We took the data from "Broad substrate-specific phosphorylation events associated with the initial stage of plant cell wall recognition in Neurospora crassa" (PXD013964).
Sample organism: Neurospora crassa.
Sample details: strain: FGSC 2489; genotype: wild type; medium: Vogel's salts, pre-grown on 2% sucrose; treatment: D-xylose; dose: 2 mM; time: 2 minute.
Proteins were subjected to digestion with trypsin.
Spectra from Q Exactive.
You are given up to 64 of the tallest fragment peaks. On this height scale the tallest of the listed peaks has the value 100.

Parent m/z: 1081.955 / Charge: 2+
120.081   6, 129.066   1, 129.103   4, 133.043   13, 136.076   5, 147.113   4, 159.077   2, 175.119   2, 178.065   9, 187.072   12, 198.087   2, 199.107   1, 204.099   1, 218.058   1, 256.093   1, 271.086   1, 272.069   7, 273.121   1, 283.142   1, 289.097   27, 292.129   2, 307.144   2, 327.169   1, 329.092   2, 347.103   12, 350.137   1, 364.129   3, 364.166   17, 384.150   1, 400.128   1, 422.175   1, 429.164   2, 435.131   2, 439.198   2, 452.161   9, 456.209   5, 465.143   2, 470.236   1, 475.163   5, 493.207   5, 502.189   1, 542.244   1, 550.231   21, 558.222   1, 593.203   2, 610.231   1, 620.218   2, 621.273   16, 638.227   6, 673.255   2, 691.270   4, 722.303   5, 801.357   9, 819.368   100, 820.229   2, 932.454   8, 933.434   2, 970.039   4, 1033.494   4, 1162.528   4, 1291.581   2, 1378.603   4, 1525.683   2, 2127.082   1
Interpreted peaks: [(120.081, "imm(F)"), (129.066, "internal AG"), (129.103, "y1-H2O"), (133.043, "imm(C(cam))"), (136.076, "imm(Y)"), (147.113, "y1"), (159.077, "a2"), (187.072, "b2"), (199.107, "internal PT"), (218.058, "internal GC[Carbamidomethyl]"), (289.097, "internal C[Carbamidomethyl]Q"), (292.129, "internal QY"), (307.144, "y2"), (327.169, "internal PTAG"), (329.092, "b3-H2O"), (347.103, "b3"), (364.166, "y3"), (439.198, "internal QYF"), (452.161, "internal C[Carbamidomethyl]QY"), (456.209, "internal PTAGE"), (475.163, "b4"), (493.207, "y4"), (550.231, "y5"), (610.231, "a5"), (620.218, "b5-H2O"), (621.273, "y6"), (638.227, "b5"), (722.303, "y7"), (801.357, "y8-H2O"), (819.368, "y8"), (932.454, "y9"), (1033.494, "y10"), (1162.528, "y11"), (1291.581, "y12"), (1378.603, "y13"), (1525.683, "y14")]
Leading candidate: GEC[Carbamidomethyl]QYFSEETIPTAGEGC[Carbamidomethyl]K - 99%
Modifications: carbamidomethylation on C3 and carbamidomethylation on C18
Elemental formula: C90H135N23O35S2
Calculated monoisotopic mass: 2161.8932 Da
Explained intensity: 84%
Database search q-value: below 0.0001
Neutral mass: 2161.895 Da